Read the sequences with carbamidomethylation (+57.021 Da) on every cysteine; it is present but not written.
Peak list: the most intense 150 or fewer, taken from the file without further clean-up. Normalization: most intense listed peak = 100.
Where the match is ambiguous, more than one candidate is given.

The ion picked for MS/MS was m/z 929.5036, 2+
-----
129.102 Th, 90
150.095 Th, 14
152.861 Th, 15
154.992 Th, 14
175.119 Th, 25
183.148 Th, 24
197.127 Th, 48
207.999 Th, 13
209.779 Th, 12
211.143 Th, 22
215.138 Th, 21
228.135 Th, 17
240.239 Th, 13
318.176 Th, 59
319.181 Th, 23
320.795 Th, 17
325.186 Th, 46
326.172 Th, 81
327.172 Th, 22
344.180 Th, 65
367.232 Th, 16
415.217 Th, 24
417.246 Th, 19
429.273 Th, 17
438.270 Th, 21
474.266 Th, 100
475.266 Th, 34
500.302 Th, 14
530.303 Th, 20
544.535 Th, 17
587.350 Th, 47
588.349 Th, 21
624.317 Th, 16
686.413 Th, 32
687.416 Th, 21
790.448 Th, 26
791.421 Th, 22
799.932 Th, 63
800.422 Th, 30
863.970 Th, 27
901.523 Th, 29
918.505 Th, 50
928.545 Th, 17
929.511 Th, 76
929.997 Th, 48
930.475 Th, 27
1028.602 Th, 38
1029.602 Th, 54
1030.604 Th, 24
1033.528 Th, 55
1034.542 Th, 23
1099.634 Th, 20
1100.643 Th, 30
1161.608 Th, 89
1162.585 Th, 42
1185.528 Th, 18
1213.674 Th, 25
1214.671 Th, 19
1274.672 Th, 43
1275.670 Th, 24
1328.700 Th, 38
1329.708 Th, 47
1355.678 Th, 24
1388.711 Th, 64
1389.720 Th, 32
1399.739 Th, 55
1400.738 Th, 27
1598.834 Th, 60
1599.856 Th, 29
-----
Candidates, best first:
#1 MKPINIQDQFLNQIR: 99%
Mods: none
Error: -0.2 ppm
Matched intensity: 31%
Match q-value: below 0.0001
Taxon: Bacillus atrophaeus
Neutral mass: 1856.993 Da
Residues the ladder does not order: P3-I4, F10-L11, N12-I14
Annotation: [(175.119, "y1 +R"), (530.303, "y4 +NQI"), (790.448, "y6 +FL"), (918.505, "y7 +Q"), (1033.528, "y8 +D"), (1161.608, "y9 +Q"), (1274.672, "y10 +I"), (1388.711, "y11 +N"), (1598.834, "y13 +PI"), (799.932, "y13(2+)"), (863.970, "y14(2+) +K"), (1328.700, "b11"), (791.421, "y13-17(2+)"), (325.186, "internal PIN"), (1275.670, "y10 isotope"), (1329.708, "b11 isotope"), (1389.720, "y11 isotope")]
Further peaks fit a co-eluting peptide: ITEIANNAGATIVIGVGGGK, charge 2, m/z 928.02; its peaks: b2 215.138, y4 318.176, b3 344.180, y8 686.413, y12 1028.602, y13 1099.634, y14 1213.674

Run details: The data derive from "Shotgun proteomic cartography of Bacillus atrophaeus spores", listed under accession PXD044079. Taxon: Bacillus atrophaeus ATCC 9372. Experimental condition: strain: ATCC 9372; material: spores; extract: SDS-PAGE single band, trypsin digest. Proteins were cut into peptides with trypsin. The experiment used Q Exactive HF as its mass spectrometer.